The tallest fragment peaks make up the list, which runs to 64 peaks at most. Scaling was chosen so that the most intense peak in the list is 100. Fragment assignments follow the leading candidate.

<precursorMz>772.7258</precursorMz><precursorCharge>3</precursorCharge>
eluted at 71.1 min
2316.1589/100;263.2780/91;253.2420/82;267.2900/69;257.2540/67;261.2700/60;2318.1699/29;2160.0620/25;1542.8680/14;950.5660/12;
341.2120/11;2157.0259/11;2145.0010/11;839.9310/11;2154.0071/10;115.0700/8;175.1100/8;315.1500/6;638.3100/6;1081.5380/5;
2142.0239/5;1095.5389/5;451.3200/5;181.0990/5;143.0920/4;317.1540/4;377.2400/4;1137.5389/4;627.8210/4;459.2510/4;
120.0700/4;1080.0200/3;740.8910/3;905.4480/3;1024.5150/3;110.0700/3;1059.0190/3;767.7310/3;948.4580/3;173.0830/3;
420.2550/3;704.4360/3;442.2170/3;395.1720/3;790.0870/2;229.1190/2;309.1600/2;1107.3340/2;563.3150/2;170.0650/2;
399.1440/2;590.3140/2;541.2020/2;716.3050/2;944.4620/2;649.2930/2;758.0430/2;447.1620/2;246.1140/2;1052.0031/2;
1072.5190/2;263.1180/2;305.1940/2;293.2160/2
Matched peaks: y1 (451.3200), y8^2 (590.3140), b3 (638.3100), y3-H2O (704.4360), y11^2 (740.8910), y13^2 (839.9310), y14^2 (905.4480), y5 (950.5660), b8 (1137.5389), precursor (2316.1589)
Proposed peptides:
1. (tmtpro)-DSMPTATEGGDEVDRK(tmtpro)	0.90
Modifications: a TMTpro tag on the N-terminus and a TMTpro tag on K16; Molecular formula: C83[13C]14H160N22[15N]4O36S; Mass error: -0.2 ppm; Matched intensity: 19%; Cleavages seen: 6 of 15; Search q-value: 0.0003; Residues the ladder does not order: D1-S2, P4-T5, A6-E8, G9-D11, E12-R15

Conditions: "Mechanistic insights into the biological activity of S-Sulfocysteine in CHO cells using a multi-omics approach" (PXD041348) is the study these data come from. organism=Cricetulus griseus. Sample details: run type: fraction series; strain: CHO-K1 GS; material: cells; extract: tryptic peptides, high pH reversed-phase fraction; fraction: fraction 1. Protease for the digest: trypsin. Recorded on timsTOF Pro.